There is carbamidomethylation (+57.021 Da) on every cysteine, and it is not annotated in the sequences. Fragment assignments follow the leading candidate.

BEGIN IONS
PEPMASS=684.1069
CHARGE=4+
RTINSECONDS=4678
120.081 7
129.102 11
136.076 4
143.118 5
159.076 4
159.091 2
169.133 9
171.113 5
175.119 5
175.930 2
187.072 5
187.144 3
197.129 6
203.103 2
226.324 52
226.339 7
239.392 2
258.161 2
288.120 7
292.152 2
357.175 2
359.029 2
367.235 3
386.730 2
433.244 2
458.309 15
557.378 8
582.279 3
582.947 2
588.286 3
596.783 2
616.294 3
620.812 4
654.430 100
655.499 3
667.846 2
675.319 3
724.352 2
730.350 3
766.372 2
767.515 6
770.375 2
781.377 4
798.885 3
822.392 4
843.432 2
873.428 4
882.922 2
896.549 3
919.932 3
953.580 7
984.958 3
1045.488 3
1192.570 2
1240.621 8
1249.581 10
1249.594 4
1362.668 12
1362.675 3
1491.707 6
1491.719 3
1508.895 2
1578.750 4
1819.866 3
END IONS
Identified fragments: imm(F) = 120.08, internal GL-CO = 143.12, internal TG = 159.08, internal PV-CO = 169.13, internal GL = 171.11, y1+ = 175.12, internal GE = 187.07, internal PV = 197.13, internal TT = 203.10, internal TGE = 288.12, b5-H2O++ = 292.15, internal PVVA = 367.24, y4+ = 458.31, y5+ = 557.38, b10++ = 596.78, b11-H2O++ = 616.29, y6+ = 654.43, b6+ = 730.35, y7+ = 767.52, b7+ = 843.43, y8+ = 896.55, y9+ = 953.58, b9+ = 1045.49, b10+ = 1192.57, b11+ = 1249.58, b12+ = 1362.67, b13+ = 1491.71, b14+ = 1578.75, b17-H2O+ = 1819.87
Leading candidate: KTFSHELSDFGLESTTGEIPVVAIR (prob. 0.99)
Calculated monoisotopic mass: 2732.4021 Da
Error: -1.3 ppm
Bonds covered: 15 of 24
Protein match: Protein disulfide-isomerase A3 (Pdia3, P11598)
Residues: 305-329

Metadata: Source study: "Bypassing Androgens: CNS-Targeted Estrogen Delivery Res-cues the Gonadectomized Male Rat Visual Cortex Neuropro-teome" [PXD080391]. The sample analysed here came from Rattus norvegicus. The sample: strain: Brown Norway; material: visual cortex; treatment: orchiectomy. Protease: trypsin. Mass spectrometer used: Orbitrap Exploris 480.